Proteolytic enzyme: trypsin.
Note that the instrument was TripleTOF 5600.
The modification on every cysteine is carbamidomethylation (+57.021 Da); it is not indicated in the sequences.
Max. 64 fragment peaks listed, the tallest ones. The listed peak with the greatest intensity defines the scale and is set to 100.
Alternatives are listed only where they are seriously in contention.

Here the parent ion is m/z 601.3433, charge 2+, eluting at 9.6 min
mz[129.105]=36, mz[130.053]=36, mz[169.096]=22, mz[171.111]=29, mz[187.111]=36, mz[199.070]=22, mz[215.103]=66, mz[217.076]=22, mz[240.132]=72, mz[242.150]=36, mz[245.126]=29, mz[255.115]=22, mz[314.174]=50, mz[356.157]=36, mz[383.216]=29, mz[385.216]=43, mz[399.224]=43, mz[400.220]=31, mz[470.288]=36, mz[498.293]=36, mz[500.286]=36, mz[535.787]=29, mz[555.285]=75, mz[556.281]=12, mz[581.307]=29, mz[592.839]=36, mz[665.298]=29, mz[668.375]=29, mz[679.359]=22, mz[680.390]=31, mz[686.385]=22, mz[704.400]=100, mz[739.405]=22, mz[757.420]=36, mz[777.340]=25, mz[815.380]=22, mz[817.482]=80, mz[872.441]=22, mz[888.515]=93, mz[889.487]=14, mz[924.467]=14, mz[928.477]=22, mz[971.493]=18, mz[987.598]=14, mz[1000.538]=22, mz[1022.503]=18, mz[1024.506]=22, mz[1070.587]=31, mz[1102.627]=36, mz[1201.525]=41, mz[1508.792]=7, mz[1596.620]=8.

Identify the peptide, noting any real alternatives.
VDVALTGSQKAL
Chance of being right: 0.99
Not ruled out: none found

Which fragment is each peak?
m/z 187.11: a2
m/z 215.10: b2
m/z 314.17: b3
m/z 399.22: int. DVAL
m/z 498.29: b5
m/z 500.29: b10²⁺
m/z 535.79: b11²⁺
m/z 592.84: precursor-NH3²⁺
m/z 686.39: y7-H2O
m/z 704.40: y7
m/z 817.48: y8
m/z 888.52: y9
m/z 987.60: y10
m/z 1070.59: b11
m/z 1102.63: y11

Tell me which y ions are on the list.
y7, y8, y9, y10 and y11.

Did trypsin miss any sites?
1, on the C-terminal side of K10.

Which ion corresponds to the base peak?
m/z 704.400, ion y7, the last 7 residues (TGSQKAL), charge 1+.